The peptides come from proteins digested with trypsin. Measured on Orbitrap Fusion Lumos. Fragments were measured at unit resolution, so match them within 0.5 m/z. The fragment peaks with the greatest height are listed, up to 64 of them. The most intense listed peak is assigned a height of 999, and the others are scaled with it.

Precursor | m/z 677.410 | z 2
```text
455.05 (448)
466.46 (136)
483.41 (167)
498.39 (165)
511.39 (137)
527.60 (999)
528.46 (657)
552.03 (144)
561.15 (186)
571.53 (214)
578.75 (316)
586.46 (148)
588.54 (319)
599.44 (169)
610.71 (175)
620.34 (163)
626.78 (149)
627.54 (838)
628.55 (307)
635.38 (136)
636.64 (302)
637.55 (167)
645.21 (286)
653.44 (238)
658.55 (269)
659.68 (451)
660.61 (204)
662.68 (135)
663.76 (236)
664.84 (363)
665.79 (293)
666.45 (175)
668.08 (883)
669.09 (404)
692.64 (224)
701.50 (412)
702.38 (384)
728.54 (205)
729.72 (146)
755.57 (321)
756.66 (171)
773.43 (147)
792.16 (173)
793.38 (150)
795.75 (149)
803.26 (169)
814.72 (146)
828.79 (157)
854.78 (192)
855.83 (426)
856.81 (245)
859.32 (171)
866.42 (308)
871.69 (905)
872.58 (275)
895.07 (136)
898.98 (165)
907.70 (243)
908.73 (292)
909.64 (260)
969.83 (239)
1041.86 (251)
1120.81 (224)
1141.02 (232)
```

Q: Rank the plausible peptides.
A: VNVGIGLLEAGLAK
Posterior probability: 0.99

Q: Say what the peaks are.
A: 588.54 = y6, 701.50 = y7 +L, 814.72 = y8 +L, 871.69 = y9 +G, 1041.86 = y11 +GI, 1141.02 = y12 +V, 483.41 = b5, 653.44 = b7 +GL, 466.46 = b5-NH3, 872.58 = y9 isotope

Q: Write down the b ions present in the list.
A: b5 and b7.

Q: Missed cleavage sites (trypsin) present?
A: There are none.

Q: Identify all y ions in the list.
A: y6, y7, y8, y9, y11 and y12.